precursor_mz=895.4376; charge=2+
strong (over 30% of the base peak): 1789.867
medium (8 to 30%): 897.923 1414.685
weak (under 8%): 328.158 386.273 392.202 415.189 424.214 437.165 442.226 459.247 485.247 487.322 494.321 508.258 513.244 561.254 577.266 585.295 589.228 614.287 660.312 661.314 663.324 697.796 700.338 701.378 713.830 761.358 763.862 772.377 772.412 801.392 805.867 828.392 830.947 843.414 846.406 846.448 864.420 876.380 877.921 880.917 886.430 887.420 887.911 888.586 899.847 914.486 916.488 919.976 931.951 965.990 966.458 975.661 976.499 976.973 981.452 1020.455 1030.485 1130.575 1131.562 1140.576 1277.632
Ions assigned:
459.247: y_3
701.378: y_5
772.412: y_6
914.486: y_8
1130.575: y_10
1277.632: y_11
1414.685: y_12
772.377: y_13++
513.244: b_4
660.312: b_5
761.358: b_6
876.380: b_7
442.226: y_3-NH3
763.862: y_13-NH3++
886.430: precursor-H2O++
1789.867: precursor
Best match: VFEHFTDAAALEFHR, probability 99%
Modified residues: none | Error: +1.3 ppm | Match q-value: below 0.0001 | Residues the ladder does not order: V1-F2, L11-E12, F13-R15

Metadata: Species sampled: Caulobacter vibrioides NA1000. Sample conditions: strain: NA1000; material: whole cells. Protease for the digest: trypsin. The measurements were made on timsTOF Pro.